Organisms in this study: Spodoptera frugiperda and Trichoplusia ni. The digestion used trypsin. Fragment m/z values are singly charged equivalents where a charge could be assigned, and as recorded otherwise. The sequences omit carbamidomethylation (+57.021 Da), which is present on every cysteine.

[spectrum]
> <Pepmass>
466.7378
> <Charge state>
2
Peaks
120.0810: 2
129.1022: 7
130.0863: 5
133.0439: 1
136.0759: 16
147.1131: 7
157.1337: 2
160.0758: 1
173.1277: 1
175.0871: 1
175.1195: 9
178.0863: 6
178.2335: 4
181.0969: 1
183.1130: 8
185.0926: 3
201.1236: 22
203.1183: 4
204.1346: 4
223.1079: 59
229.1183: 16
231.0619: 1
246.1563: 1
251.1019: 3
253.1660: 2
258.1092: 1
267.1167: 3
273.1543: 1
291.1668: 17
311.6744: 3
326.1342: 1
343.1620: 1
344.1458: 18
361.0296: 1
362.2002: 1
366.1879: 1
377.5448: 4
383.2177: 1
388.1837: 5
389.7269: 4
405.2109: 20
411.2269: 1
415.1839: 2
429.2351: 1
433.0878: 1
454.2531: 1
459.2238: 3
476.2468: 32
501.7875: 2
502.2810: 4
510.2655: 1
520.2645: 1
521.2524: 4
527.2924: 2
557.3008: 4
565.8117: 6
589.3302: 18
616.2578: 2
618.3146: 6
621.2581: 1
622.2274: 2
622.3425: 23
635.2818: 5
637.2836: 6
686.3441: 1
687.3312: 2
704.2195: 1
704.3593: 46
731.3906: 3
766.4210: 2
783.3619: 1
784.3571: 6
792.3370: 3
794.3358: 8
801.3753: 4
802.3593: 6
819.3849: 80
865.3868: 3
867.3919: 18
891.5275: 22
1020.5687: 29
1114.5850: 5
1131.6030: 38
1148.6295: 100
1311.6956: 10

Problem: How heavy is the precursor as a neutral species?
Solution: 931.461 Da. Working: subtract the proton mass 1.00728 from the m/z, then multiply by 2.

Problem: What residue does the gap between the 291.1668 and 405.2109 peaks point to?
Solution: The observed gap, 114.0441, agrees with the residue mass of asparagine (N), 114.0429.

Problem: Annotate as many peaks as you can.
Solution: 819.3849 = y8, 704.3593 = y7, 476.2468 = y5, 201.1236 = a2, 405.2109 = y4, 344.1458 = b3, 589.3302 = y6, 291.1668 = y3, 229.1183 = b2, 129.1022 = y1-H2O, 147.1131 = y1, 802.3593 = y8-NH3, 130.0863 = y1-NH3, 388.1837 = y4-NH3, 204.1346 = y2, 801.3753 = y8-H2O, 459.2238 = y5-NH3, 687.3312 = y7-NH3, 415.1839 = internal-DDIA, 273.1543 = y3-H2O, 686.3441 = y7-H2O, 326.1342 = b3-H2O

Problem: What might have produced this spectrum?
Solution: IDDIANSGK
ID confidence: very high, 99%

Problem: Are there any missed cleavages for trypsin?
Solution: Missed cleavages: none.

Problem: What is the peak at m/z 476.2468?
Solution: The peak at m/z 476.2468 is the ion y5, which here means the last 5 residues (ANSGK), charge 1+.

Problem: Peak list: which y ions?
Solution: y1, y2, y3, y4, y5, y6, y7 and y8.